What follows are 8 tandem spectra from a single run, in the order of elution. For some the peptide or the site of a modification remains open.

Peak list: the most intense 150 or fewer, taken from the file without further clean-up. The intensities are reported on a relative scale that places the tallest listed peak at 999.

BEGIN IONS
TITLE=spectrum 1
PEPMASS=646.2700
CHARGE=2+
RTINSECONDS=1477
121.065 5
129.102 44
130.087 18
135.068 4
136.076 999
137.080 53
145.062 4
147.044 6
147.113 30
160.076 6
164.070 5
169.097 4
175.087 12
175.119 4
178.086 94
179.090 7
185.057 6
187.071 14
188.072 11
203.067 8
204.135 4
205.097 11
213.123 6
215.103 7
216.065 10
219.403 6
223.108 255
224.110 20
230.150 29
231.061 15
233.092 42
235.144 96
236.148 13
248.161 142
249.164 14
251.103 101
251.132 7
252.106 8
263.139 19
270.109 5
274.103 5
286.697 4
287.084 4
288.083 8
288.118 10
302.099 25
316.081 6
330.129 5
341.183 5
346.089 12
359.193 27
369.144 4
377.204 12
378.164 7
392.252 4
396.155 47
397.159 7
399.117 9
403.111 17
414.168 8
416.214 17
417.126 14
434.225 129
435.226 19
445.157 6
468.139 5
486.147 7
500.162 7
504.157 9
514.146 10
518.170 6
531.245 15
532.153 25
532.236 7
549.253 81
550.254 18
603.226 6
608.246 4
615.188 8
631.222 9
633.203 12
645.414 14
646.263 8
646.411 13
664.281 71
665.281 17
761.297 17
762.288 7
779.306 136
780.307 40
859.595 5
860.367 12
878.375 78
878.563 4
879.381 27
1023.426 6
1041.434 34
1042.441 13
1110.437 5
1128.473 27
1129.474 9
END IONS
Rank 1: YSYVDDN[Deamidated]GETK [0.99]
Chemical formula: C55H78N12O24
Share of listed intensity explained: 87%
Protein's organism: Proteus mirabilis
Order not shown by the fragments: none
Marked peaks: 147.113 y1, 248.161 y2, 377.204 y3, 434.225 y4, 549.253 y5, 664.281 y6, 779.306 y7, 878.375 y8, 1041.434 y9, 1128.473 y10, 251.103 b2, 414.168 b3, 129.102 y1-H2O, 130.087 y1-NH3, 230.150 y2-H2O, 359.193 y3-H2O, 416.214 y4-H2O, 531.245 y5-H2O, 761.297 y7-H2O, 860.367 y8-H2O, 1023.426 y9-H2O, 233.092 b2-H2O, 396.155 b3-H2O, 223.108 a2, 187.071 internal GE, 203.067 internal DD-CO, 215.103 internal VD, 231.061 internal DD, 235.144 internal YV-CO, 263.139 internal YV, 270.109 internal GET-H2O, 288.083 internal DN[Deamidated]G, 288.118 internal GET, 302.099 internal N[Deamidated]GE, 330.129 internal VDD, 346.089 internal DDN[Deamidated], 378.164 internal YVD, 403.111 internal DDN[Deamidated]G, 417.126 internal DN[Deamidated]GE, 445.157 internal VDDN[Deamidated], 136.076 Imm-Y, 137.080 Imm-Y+i, 224.110 a2+i, 236.148 internal YV-CO+i, 249.164 y2+i, 252.106 b2+i, 397.159 b3-H2O+i, 435.226 y4+i, 550.254 y5+i, 665.281 y6+i, 780.307 y7+i, 879.381 y8+i, 1042.441 y9+i, 1129.474 y10+i

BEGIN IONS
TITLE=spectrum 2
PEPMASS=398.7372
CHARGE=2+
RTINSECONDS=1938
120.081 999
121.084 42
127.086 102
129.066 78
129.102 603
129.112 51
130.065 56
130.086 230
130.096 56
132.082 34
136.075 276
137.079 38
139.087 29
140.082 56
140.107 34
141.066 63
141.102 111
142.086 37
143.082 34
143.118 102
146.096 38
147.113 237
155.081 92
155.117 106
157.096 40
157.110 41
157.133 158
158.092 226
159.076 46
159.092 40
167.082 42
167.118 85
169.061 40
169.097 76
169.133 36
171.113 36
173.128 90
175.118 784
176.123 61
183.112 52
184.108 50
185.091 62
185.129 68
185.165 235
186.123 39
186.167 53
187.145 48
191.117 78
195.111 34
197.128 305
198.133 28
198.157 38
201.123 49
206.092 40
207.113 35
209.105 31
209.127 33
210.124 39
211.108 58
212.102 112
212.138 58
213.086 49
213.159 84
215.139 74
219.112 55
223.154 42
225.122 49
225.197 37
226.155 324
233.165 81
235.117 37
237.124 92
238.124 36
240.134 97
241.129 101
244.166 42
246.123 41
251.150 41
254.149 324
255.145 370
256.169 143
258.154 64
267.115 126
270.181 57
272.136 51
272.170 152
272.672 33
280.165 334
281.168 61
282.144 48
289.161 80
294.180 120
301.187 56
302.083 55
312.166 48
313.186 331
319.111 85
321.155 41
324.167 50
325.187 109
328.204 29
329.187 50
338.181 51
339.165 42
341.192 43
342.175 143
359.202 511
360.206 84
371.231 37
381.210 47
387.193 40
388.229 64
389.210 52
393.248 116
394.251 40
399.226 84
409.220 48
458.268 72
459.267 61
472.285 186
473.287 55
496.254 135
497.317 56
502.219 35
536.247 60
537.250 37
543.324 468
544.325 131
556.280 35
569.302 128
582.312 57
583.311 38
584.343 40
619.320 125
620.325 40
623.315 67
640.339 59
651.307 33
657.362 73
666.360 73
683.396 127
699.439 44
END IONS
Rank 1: [Delta:H(2)C(2)]-LNAISPR [0.90]
Share of listed intensity explained: 30%
Protein's organism: Proteus mirabilis
Order not shown by the fragments: none
Marked peaks: 175.118 y1, 272.170 y2, 359.202 y3, 472.285 y4, 543.324 y5, 657.362 y6, 329.187 y6(2+), 140.107 b1, 254.149 b2, 325.187 b3, 158.092 y1-NH3, 255.145 y2-NH3, 341.192 y3-H2O, 342.175 y3-NH3, 640.339 y6-NH3, 237.124 b2-NH3, 226.155 a2, 129.112 Imm-R, 176.123 y1+i, 360.206 y3+i, 473.287 y4+i, 544.325 y5+i

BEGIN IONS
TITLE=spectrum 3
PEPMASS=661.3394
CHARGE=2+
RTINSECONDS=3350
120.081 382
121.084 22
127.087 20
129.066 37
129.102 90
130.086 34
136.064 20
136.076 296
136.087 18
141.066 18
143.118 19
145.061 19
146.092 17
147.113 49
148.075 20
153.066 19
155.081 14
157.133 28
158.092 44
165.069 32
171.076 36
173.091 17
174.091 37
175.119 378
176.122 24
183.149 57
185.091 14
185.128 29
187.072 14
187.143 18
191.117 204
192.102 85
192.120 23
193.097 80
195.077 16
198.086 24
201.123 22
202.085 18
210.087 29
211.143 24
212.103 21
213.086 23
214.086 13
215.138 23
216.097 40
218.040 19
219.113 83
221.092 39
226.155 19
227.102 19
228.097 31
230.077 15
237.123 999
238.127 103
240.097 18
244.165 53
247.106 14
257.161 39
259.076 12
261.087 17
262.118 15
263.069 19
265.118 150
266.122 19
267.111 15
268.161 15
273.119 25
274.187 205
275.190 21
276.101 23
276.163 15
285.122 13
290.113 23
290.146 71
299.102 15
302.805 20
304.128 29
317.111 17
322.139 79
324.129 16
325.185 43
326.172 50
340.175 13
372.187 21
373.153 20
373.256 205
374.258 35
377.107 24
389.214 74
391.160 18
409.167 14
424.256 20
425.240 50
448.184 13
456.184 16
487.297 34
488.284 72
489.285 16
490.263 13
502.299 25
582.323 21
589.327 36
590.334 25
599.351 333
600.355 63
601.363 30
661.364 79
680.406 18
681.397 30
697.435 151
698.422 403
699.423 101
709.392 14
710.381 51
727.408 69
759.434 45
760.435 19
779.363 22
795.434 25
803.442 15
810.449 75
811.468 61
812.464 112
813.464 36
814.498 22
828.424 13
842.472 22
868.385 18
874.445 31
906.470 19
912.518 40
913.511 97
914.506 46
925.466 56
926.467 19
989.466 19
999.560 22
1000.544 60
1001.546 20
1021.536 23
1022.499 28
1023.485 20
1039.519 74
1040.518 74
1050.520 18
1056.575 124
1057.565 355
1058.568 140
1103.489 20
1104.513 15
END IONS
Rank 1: TYGSTNPIN[Deamidated]VVR [0.98]
Chemical formula: C57H92N16O20
Share of listed intensity explained: 53%
Protein's organism: Proteus mirabilis
Order not shown by the fragments: T1-Y2, P7-I8
Marked peaks: 175.119 y1, 274.187 y2, 373.256 y3, 488.284 y4, 698.422 y6, 812.464 y7, 913.511 y8, 1000.544 y9, 1057.565 y10, 265.118 b2, 322.139 b3, 158.092 y1-NH3, 257.161 y2-NH3, 681.397 y6-NH3, 795.434 y7-NH3, 247.106 b2-H2O, 304.128 b3-H2O, 391.160 b4-H2O, 237.123 a2, 145.061 internal GS, 183.149 internal PI-CO, 193.097 internal YG-CO, 198.086 internal TN-H2O, 211.143 internal PI, 212.103 internal NP, 216.097 internal TN, 221.092 internal YG, 325.185 internal NPI, 326.172 internal PIN[Deamidated], 425.240 internal PIN[Deamidated]V, 136.076 Imm-Y, 176.122 y1+i, 238.127 a2+i, 266.122 b2+i, 275.190 y2+i, 374.258 y3+i, 489.285 y4+i, 699.423 y6+i, 813.464 y7+i, 914.506 y8+i, 1001.546 y9+i, 1058.568 y10+i

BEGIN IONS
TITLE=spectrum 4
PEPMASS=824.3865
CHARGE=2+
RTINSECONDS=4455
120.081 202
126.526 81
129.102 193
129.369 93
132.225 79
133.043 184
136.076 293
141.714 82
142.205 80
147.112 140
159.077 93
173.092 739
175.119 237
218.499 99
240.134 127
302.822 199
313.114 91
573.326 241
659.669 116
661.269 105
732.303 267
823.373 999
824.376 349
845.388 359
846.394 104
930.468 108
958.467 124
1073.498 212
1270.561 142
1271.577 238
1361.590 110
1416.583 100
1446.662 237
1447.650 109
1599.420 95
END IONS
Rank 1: RC[Carbamidomethyl]SEQALIDGAC[Carbamidomethyl]IPG selected as M+1 [0.99]
Chemical formula: C66H111N21O24S2
Share of listed intensity explained: 31%
Protein's organism: Proteus mirabilis
Order not shown by the fragments: R1-Q5, G10-C12, P14-G15
Marked peaks: 173.092 y2, 661.269 b5, 732.303 b6, 845.388 b7, 958.467 b8, 1073.498 b9, 1361.590 b12, 133.043 Imm-C(cam), 846.394 b7+i

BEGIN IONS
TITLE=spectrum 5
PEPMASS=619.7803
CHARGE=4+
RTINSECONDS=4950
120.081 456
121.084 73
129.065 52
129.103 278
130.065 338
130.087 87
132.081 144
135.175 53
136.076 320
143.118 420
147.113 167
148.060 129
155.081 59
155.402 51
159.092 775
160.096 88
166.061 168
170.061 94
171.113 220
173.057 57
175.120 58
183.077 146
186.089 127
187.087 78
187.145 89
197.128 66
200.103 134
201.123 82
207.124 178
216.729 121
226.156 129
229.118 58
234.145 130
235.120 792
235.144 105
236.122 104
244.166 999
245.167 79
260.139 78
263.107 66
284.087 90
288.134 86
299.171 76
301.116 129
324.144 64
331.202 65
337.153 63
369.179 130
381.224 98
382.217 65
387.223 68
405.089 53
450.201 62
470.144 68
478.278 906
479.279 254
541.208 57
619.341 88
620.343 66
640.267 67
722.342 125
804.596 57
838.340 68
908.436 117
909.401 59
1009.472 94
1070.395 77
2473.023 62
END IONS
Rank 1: VAQGDLEDGC[Carbamidomethyl]HWVTWEDPHPK [0.90]
Chemical formula: C109H154N30O35S
Share of listed intensity explained: 63%
Protein's organism: Proteus mirabilis
Order not shown by the fragments: V1-A2, G4-V13, E16-D17
Marked peaks: 147.113 y1, 244.166 y2, 381.224 y3, 478.278 y4, 722.342 y6, 908.436 y7, 1009.472 y8, 171.113 b2, 299.171 b3, 129.103 y1-H2O, 130.087 y1-NH3, 226.156 y2-H2O, 143.118 a2, 173.057 internal GD, 186.089 internal QG, 200.103 internal AQ, 201.123 internal VT, 207.124 internal PH-CO, 229.118 internal DL, 235.120 internal PH, 260.139 internal TW-CO, 288.134 internal TW, 301.116 internal QGD, 324.144 internal HW, 470.144 internal DGC[Carbamidomethyl]H, 159.092 Imm-W, 160.096 Imm-W+i, 236.122 internal PH+i, 245.167 y2+i, 479.279 y4+i

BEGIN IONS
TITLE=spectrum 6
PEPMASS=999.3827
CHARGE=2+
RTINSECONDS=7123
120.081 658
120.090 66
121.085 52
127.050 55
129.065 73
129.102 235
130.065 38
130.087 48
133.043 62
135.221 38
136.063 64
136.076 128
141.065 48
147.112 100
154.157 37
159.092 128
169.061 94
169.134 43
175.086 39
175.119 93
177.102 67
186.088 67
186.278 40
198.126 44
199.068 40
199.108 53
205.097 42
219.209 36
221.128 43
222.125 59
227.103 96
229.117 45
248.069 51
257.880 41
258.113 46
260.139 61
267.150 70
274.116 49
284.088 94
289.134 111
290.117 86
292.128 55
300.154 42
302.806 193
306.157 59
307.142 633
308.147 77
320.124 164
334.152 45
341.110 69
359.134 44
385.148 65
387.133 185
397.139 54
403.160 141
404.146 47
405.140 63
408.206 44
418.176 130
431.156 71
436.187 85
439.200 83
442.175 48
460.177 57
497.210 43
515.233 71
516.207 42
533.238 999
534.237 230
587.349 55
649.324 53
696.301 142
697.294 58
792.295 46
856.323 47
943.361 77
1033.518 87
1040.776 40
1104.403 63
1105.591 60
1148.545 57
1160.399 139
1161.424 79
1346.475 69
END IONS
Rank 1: GQN[Deamidated]GFFWGC[Carbamidomethyl]SC[Carbamidomethyl]YPEC[Carbamidomethyl]K [0.90]
Chemical formula: C87H116N22O27S3
Share of listed intensity explained: 66%
Protein's organism: Proteus mirabilis
Order not shown by the fragments: G1-Q2, N3-F6, G8-C9
Marked peaks: 147.112 y1, 307.142 y2, 436.187 y3, 533.238 y4, 696.301 y5, 856.323 y6, 943.361 y7, 1160.399 y9, 1346.475 y10, 186.088 b2, 129.102 y1-H2O, 130.087 y1-NH3, 289.134 y2-H2O, 290.117 y2-NH3, 418.176 y3-H2O, 515.233 y4-H2O, 516.207 y4-NH3, 169.061 b2-NH3, 284.088 b3-NH3, 341.110 b4-NH3, 177.102 internal GF-CO, 199.108 internal PE-CO, 205.097 internal GF, 227.103 internal PE, 248.069 internal C[Carbamidomethyl]S, 306.157 internal FW-CO, 320.124 internal N[Deamidated]GF, 334.152 internal FW, 387.133 internal PEC[Carbamidomethyl], 120.081 Imm-F, 133.043 Imm-C(cam), 136.076 Imm-Y, 159.092 Imm-W, 121.085 Imm-F+i, 308.147 y2+i, 534.237 y4+i

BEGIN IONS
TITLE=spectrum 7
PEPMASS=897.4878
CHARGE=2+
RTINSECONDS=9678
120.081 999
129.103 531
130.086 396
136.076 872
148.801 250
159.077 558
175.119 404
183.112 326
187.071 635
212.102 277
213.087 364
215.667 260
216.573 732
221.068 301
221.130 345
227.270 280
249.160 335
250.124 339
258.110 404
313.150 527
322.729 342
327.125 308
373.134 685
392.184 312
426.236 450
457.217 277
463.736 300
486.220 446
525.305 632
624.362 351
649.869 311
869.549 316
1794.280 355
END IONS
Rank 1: N[Deamidated]AADLYLYPNTLVVVK [0.85]
Chemical formula: C84H132N18O25
Share of listed intensity explained: 48%
Protein's organism: Proteus mirabilis
Order not shown by the fragments: N1-A2, Y6-Y8, P9-K16
Marked peaks: 869.549 y8, 187.071 b2, 258.110 b3, 373.134 b4, 486.220 b5, 129.103 y1-H2O, 130.086 y1-NH3, 159.077 a2, 313.150 internal PNT, 392.184 internal DLY, 426.236 internal PNTL, 525.305 internal PNTLV, 136.076 Imm-Y

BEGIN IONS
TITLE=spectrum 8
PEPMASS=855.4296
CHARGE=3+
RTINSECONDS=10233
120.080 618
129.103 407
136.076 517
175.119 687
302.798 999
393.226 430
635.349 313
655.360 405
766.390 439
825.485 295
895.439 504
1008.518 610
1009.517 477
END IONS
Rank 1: AGLHIYNLGTGN[Deamidated]GTSVIEMIEAFR [0.80]; AGLHIYN[Deamidated]LGTGNGTSVIEMIEAFR [0.05]
Protein's organism: Proteus mirabilis
Marked peaks (top candidate): 175.119 y1, 393.226 y3, 635.349 y5, 766.390 y6, 895.439 y7, 1008.518 y8, 655.360 b6, 120.080 Imm-F, 136.076 Imm-Y, 1009.517 y8+i

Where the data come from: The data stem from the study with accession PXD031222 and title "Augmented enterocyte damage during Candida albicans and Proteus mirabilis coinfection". The study's record names Candida albicans and Proteus mirabilis HI4320. The protease used was trypsin. The instrument in this experiment was Q Exactive HF.